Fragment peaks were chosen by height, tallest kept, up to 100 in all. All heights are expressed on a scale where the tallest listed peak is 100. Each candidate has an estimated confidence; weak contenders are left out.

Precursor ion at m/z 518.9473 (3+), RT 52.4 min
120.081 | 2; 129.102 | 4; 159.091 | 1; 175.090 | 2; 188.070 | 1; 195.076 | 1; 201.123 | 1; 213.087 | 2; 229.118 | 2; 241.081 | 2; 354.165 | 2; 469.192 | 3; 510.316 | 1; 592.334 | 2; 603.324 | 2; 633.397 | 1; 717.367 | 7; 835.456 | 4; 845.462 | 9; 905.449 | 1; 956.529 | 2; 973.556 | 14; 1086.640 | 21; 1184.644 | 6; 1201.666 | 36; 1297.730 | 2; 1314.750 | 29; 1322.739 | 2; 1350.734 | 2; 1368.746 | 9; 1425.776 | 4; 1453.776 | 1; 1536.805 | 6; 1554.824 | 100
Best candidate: (pyro)-QELDIKKNERLW, 99%
Modified residues: cyclisation to pyroglutamate on the N-terminus
Formula: C70H111N19O21
Theoretical neutral mass: 1553.8202 Da
Mass error: -0.1 ppm
Residues the ladder does not order: Q1-E2, E9-L11
Peak labels:
m/z 603.324: y4
m/z 717.367: y5
m/z 845.462: y6
m/z 973.556: y7
m/z 1086.640: y8
m/z 1201.666: y9
m/z 1314.750: y10
m/z 241.081: b2
m/z 354.165: b3
m/z 469.192: b4
m/z 1350.734: b11
m/z 956.529: y7-NH3
m/z 1184.644: y9-NH3
m/z 592.334: y9-H2O++
m/z 1297.730: y10-NH3
m/z 1425.776: y11-H2O
m/z 213.087: a2
m/z 1322.739: a11
m/z 1554.824: precursor
m/z 201.123: int LD-CO
m/z 229.118: int LD
m/z 159.091: imm(W)

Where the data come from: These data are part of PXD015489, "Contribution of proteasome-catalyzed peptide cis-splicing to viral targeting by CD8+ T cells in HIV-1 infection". The analysed material came from Homo sapiens. Experimental condition: strain: C8166; material: T cell line cells; treatment: uninfected; extract: HLA class I-bound peptides (W6/32 immunoprecipitation). The peptides were measured without protease digestion. Which instrument? Orbitrap Fusion Lumos.